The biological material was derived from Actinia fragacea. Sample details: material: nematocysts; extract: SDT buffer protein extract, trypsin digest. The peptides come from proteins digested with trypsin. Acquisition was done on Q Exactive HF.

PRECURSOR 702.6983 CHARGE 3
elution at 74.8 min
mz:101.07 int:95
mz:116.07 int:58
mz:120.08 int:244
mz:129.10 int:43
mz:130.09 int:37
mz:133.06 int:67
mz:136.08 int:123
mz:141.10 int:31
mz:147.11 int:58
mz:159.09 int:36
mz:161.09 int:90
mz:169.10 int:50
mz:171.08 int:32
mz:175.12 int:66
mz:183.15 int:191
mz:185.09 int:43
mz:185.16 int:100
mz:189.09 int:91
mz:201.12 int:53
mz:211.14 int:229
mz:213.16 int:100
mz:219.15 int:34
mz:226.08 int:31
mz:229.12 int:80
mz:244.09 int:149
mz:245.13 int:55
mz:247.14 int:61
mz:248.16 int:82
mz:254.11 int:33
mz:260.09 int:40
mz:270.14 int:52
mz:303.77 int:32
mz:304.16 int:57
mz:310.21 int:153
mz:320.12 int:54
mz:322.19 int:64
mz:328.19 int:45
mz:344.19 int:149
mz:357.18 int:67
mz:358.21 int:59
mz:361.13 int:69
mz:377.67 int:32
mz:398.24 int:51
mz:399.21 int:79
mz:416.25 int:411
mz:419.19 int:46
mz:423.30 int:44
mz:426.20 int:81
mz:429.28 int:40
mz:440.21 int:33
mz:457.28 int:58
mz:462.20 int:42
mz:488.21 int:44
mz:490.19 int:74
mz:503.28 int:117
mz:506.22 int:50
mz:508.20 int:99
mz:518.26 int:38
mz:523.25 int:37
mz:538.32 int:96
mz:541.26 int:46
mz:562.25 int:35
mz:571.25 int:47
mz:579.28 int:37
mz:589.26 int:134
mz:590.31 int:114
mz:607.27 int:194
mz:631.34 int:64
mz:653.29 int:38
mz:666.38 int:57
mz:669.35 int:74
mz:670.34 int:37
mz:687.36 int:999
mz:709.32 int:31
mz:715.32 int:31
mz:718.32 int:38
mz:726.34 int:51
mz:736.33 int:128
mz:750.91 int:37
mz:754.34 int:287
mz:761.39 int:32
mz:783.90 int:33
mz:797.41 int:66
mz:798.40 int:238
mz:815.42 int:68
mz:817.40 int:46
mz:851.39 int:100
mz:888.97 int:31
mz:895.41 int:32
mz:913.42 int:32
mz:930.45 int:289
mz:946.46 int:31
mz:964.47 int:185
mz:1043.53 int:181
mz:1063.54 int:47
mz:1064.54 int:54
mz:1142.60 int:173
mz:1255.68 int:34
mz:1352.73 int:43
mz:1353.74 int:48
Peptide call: TSGDFVFPIVLDQPSSPATK
Estimated confidence: 0.99
Could also be: none in contention
Calculated monoisotopic mass: 2105.0681 Da
Intensity explained: 85%
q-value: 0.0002
Protein: Maestro heat-like repeat-containing protein family member 1 (LOC116308942, A0A6P8J5D3)
Residues: 871-890
Precursor neutral mass: 2105.073 Da
Residues the ladder does not order: T1-S2, G3-D4, P17-A18
Annotation: Imm-Q 101.07, y2-NH3(2+) 116.07, Imm-F 120.08, y1-H2O 129.10, y1-NH3 130.09, int(PA-CO) 141.10, y1 147.11, a2 161.09, int(PA) 169.10, b2-H2O 171.08, int(PI-CO) 183.15, int(PS) 185.09, int(IV-CO) 185.16, b2 189.09, int(LD-CO) 201.12, int(PI) 211.14, int(IV) 213.16, int(FV-CO) 219.15, int(LD) 229.12, int(DQ) 244.09, int(FP) 245.13, int(FV) 247.14, y2 248.16, int(SGD) 260.09, int(PAT) 270.14, int(PIV) 310.21, int(GDF) 320.12, int(VLD) 328.19, y7(2+) 344.19, int(LDQ) 357.18, int(FPI) 358.21, b4 361.13, y4-H2O 398.24, y8-H2O(2+) 399.21, y4 416.25, int(GDFV) 419.19, int(PIVL) 423.30, int(PSSPA) 440.21, int(VFPI) 457.28, b5-H2O 490.19, y5 503.28, b5 508.20, int(PIVLD) 538.32, int(PSSPAT) 541.26, a6 579.28, b6-H2O 589.26, y6 590.31, b6 607.27, int(PIVLDQ) 666.38, y7-H2O 669.35, y7-NH3 670.34, y7 687.36, a7 726.34, b7-H2O 736.33, b7 754.34, y8-H2O 797.41, y8-NH3 798.40, y8 815.42, b8 851.39, y9-NH3 913.42, y9 930.45, b9-H2O 946.46, b9 964.47, y10 1043.53, b10 1063.54, b10 isotope 1064.54, y11 1142.60, y12 1255.68, y13 1352.73, y13 isotope 1353.74